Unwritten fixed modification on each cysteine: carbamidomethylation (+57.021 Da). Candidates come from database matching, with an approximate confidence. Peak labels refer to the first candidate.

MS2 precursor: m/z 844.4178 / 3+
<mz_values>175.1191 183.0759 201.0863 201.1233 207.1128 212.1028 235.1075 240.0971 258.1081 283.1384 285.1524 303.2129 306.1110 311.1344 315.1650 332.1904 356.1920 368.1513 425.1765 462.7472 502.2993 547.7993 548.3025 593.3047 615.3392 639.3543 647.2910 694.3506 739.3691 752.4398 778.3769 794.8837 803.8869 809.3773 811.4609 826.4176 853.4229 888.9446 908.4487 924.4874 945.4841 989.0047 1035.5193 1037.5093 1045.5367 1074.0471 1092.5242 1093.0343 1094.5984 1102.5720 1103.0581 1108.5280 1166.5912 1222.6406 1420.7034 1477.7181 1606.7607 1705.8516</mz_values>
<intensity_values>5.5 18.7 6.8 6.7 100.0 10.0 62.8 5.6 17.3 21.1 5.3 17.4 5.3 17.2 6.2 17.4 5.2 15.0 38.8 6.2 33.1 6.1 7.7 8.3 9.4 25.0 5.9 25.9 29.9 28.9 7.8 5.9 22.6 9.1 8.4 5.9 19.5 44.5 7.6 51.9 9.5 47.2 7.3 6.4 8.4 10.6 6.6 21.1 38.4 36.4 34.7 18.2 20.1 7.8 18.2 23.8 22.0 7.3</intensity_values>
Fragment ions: y3 +NAK = 332.1904, y5 +GI = 502.2993, y6 +H = 639.3543, y7 +L = 752.4398, y9 +GD = 924.4874, y9^2 = 462.7472, y11 +GI = 1094.5984, y11^2 = 547.7993, y13 +GA = 1222.6406, y22^2 = 1092.5242, b2 +SF = 235.1075, y2-NH3 = 201.1233, y3-NH3 = 315.1650, a2 = 207.1128, int. GIN = 285.1524, int. GINA = 356.1920, y11^2+i = 548.3025
ID: SFLDTTTDKNDAGAGIGDLHGINAK
How sure: 90%
Mods: none; Calculated monoisotopic mass: 2530.2300 Da; Mass error: +0.6 ppm; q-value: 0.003; From protein: Glycosyl hydrolase family 13 catalytic domain-containing protein (DPMN_099351, A0A9D4R7K3); Protein positions: 121-145; Species: Dreissena polymorpha; Observed mass: 2530.232 Da

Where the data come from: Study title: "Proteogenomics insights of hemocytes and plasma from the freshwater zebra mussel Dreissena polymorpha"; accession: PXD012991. Organism(s): Dreissena polymorpha. Proteins were proteolysed with trypsin. Tandem mass spectra were obtained on Q Exactive.